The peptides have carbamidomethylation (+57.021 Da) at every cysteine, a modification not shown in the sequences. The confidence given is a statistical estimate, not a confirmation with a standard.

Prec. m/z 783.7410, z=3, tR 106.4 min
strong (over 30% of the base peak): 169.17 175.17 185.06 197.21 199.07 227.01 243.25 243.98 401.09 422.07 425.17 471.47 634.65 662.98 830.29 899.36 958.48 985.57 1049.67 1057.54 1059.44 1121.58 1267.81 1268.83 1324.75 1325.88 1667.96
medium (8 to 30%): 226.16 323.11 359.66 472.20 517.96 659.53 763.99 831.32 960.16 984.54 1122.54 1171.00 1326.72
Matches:
1. ENPVLEDDIGPLVQHIYELR - 0.99
Monoisotopic mass: 2348.2012 Da | Precursor error: -0.0 ppm | Intensity explained: 47% | Protein match: Integrin alpha V (itgav, Q3LTM3) | Residues: 789-808 | Species: Danio rerio | Residues the ladder does not order: E1-N2, P3-L5, D7-I9, P11-L12, H15-L19
Peak identities: y1 at 175.17; b2-18 at 226.16; b2-17 at 227.01; b2 at 243.98; b3-18 at 323.11; y10^2 at 634.65; y11^2 at 662.98; y6 at 830.29; y15^2 at 899.36; y7 at 958.48; y8 at 1057.54; y10 at 1267.81; y10 iso1 at 1268.83; y11 at 1324.75; y11 iso1 at 1325.88; y14 at 1667.96

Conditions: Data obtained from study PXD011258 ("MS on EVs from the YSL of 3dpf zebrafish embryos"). The sample is from Danio rerio. Digest: trypsin. The measurements used LTQ Orbitrap as the mass spectrometer and HCD for fragmentation. Fragment tolerance: 0.5 m/z.